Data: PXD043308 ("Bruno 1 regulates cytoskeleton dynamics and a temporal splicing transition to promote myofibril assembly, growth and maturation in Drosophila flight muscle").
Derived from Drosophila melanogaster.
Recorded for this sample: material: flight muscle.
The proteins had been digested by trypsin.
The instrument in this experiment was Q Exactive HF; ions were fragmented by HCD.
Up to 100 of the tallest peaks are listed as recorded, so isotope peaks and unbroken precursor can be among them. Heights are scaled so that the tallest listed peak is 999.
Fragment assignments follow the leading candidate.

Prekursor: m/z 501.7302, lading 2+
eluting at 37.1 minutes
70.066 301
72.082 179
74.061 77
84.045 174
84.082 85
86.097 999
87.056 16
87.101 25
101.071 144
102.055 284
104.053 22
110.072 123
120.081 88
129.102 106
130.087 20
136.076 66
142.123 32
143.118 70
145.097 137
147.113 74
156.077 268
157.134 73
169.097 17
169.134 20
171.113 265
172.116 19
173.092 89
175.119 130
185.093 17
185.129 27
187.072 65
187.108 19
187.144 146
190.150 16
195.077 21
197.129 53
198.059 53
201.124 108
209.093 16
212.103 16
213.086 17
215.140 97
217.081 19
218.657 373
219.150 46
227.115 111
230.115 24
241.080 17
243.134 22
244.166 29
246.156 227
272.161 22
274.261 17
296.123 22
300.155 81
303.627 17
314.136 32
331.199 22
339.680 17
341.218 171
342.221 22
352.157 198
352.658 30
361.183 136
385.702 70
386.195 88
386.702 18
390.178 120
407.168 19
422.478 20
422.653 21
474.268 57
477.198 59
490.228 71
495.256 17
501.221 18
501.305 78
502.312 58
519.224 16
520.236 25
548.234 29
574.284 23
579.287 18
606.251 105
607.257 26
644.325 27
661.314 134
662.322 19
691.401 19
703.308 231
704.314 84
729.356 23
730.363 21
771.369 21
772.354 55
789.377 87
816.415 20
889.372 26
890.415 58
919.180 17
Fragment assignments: y1 (156.077), y2 (227.115), y3 (390.178), y4 (519.224), y5 (606.251), y5++ (303.627), y6 (703.308), y6++ (352.157), y8 (889.372), b2 (171.113), b3 (300.155), a2 (143.118), a3 (272.161), internal EPS-H2O (296.123), internal EPS (314.136), internal PSEY (477.198), internal PSEYA (548.234), Imm-P (70.066), Imm-E-H2O (84.045), Imm-L/I (86.097), Imm-E (102.055), Imm-H (110.072), Imm-Y (136.076), Imm-L/I isotope (87.101), b2 isotope (172.116), y6++ isotope (352.658), y5 isotope (607.257), y6 isotope (704.314)
Interpretation: LGEPSEYAH (prob. 99%)
Formula: C44H63N11O16
Calculated mass: 1001.4454 Da
Bond coverage: 8 of 8
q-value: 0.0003
Species: Drosophila melanogaster
Neutral mass: 1001.446 Da
Specificity: one end was not made by the enzyme